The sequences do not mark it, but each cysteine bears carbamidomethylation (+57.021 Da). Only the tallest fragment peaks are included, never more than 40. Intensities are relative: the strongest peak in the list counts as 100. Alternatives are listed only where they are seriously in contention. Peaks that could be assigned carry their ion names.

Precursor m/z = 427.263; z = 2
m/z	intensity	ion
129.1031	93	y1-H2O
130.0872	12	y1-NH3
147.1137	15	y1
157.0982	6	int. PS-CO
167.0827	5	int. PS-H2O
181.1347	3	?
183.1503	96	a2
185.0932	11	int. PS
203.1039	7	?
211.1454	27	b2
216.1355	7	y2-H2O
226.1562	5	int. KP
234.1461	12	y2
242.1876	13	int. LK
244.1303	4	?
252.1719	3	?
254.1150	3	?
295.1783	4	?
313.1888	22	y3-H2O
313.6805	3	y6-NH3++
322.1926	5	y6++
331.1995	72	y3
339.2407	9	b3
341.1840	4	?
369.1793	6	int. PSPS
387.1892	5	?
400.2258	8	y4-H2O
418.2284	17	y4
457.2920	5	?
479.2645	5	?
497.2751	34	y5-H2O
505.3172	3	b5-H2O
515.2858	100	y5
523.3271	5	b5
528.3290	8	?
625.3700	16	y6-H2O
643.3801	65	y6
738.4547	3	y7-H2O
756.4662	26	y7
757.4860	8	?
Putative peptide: PLKPSPSK (firm)
Chemical formula: C39H68N10O11 | Calculated monoisotopic mass: 852.5069 Da | Observed mass: 852.511 Da

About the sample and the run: The biological source of the sample is Homo sapiens. MS2 fragmentation method: HCD.